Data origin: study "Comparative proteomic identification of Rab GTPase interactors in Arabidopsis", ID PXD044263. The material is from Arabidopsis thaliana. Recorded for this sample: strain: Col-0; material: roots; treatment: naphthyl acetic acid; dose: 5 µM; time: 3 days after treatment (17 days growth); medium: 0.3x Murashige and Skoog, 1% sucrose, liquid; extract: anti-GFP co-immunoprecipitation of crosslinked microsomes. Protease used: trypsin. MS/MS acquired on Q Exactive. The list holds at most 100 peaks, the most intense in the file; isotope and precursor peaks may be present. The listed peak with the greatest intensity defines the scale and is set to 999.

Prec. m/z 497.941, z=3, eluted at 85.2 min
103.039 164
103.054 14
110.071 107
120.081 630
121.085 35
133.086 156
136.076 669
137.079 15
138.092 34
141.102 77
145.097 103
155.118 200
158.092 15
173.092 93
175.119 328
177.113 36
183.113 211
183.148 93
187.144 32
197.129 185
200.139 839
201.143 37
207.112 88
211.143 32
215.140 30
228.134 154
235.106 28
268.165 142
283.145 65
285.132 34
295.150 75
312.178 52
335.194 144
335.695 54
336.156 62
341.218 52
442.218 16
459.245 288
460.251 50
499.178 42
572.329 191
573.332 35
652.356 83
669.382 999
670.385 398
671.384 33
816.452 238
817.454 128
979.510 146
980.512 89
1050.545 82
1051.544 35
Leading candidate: NLLTAYFPLFHR (high)
Explained intensity: 86% | Bond coverage: 10 of 11 | Residues whose order the peaks leave open: N1-L2
Ion assignments: 175.119 y1, 312.178 y2, 459.245 y3, 572.329 y4, 669.382 y5, 335.194 y5++, 816.452 y6, 979.510 y7, 1050.545 y8, 228.134 b2, 341.218 b3, 158.092 y1-NH3, 295.150 y2-NH3, 442.218 y3-NH3, 652.356 y5-NH3, 200.139 a2, 145.097 internal TA-CO, 173.092 internal TA, 183.148 internal PL-CO, 187.144 internal LT-CO, 197.129 internal LT-H2O, 207.112 internal AY-CO, 211.143 internal PL, 215.140 internal LT, 235.106 internal AY, 285.132 internal FH, 336.156 internal TAY, 110.071 imm H, 120.081 imm F, 136.076 imm Y, 121.085 imm F 13C, 137.079 imm Y 13C, 201.143 a2 13C, 335.695 y5++ 13C, 460.251 y3 13C, 573.332 y4 13C, 670.385 y5 13C, 671.384 y5 13C2, 817.454 y6 13C, 980.512 y7 13C, 1051.544 y8 13C